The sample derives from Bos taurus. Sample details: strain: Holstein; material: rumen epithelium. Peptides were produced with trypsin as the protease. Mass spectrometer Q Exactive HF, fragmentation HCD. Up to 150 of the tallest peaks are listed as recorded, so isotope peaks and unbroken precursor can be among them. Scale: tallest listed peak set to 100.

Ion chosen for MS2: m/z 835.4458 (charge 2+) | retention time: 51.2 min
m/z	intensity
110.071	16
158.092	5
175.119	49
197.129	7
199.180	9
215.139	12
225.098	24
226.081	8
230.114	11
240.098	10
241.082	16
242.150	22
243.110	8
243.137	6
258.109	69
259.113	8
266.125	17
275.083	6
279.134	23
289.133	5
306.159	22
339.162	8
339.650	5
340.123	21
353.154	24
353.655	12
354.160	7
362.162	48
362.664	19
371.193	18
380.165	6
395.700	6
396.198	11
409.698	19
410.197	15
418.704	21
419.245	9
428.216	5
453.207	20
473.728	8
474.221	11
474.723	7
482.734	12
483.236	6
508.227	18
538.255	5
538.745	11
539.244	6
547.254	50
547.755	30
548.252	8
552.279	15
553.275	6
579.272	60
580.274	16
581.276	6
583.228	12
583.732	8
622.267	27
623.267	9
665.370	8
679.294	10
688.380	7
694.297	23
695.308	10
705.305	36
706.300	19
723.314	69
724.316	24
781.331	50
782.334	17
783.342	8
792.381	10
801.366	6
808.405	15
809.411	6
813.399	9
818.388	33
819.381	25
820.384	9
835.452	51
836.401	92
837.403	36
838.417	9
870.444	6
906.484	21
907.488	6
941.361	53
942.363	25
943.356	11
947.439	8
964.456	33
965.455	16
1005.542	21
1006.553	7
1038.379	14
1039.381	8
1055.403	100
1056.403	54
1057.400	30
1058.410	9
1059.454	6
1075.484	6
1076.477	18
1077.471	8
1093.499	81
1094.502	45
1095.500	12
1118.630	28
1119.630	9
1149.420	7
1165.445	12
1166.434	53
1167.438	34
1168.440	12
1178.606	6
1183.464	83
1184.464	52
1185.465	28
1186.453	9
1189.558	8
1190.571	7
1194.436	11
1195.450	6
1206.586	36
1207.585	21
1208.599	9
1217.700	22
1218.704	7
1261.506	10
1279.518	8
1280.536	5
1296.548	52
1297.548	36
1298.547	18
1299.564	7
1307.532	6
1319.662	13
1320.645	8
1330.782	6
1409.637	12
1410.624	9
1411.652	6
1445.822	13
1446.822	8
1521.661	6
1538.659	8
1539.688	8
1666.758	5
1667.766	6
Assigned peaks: 110.07 imm H, 158.09 y1-17, 175.12 y1, 225.10 b2, 340.12 b3, 453.21 b4, 552.28 b5, 665.37 b6, 688.38 y7, 835.45 prec^2+, 906.48 y9, 907.49 y9 M+1, 1005.54 y10, 1006.55 y10 M+1, 1118.63 y11, 1119.63 y11 M+1, 1217.70 y12, 1218.70 y12 M+1, 1330.78 y13, 1445.82 y14, 1446.82 y14 M+1
Possible sequences:
1. SHDIVLVAFGALGSQR	0.75
2. SHDIVLVAYGALGAQR	0.05
More than one sequence is compatible with the scan.